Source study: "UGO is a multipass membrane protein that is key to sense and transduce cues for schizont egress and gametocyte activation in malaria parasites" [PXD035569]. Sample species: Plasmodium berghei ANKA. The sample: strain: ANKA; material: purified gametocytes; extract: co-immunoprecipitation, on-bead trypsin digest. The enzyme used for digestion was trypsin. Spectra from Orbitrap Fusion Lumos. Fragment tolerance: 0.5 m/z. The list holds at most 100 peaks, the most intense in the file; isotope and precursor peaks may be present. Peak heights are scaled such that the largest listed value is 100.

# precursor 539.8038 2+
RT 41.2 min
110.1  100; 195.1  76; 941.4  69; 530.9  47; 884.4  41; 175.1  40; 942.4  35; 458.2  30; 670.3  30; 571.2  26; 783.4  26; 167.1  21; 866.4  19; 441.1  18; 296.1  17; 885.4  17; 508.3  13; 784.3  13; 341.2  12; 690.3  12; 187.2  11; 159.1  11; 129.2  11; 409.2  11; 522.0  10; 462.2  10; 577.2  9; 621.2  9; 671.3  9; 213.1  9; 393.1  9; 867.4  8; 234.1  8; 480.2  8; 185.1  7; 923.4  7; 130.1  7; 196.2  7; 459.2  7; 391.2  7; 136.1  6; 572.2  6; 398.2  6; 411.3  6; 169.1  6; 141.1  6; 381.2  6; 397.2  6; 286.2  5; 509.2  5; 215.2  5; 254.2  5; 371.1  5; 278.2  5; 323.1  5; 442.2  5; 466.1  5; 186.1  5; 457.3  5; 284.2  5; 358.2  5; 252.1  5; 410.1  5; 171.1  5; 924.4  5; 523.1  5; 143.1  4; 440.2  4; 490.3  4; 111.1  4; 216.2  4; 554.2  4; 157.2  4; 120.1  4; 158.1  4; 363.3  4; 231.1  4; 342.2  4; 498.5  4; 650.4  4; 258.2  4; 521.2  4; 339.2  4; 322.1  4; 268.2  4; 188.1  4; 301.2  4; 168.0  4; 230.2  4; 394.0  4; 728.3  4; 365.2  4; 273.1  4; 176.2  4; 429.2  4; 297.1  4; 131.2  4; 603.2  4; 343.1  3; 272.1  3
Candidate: HGTLVLPADR (high, 99%)
Theoretical neutral mass: 1077.5931 Da
Mass error: -0.0 ppm
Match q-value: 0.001
Protein: V-type proton ATPase subunit a (PBANKA_1223800, A0A509ANL4)
Protein's organism: Plasmodium berghei
Interpreted peaks:
y1	175.1
y4	458.2
y5	571.2
y6	670.3
y7	783.4
y8	884.4
y9	941.4
b2	195.1
b3	296.1
b4	409.2
b5	508.3
b6	621.2
y2-H2O	272.1
y4-H2O	440.2
y4-NH3	441.1
y9-H2O^2+	462.2
b3-H2O	278.2
b4-H2O	391.2
b5-H2O	490.3
b6-H2O	603.2
a2	167.1
a3	268.2
a4	381.2
precursor-H2O^2+	530.9
y4-NH3 isotope	442.2
y4 isotope	459.2
b5 isotope	509.2
y5 isotope	572.2
y6 isotope	671.3
y7 isotope	784.3
y8 isotope	885.4
y9 isotope	942.4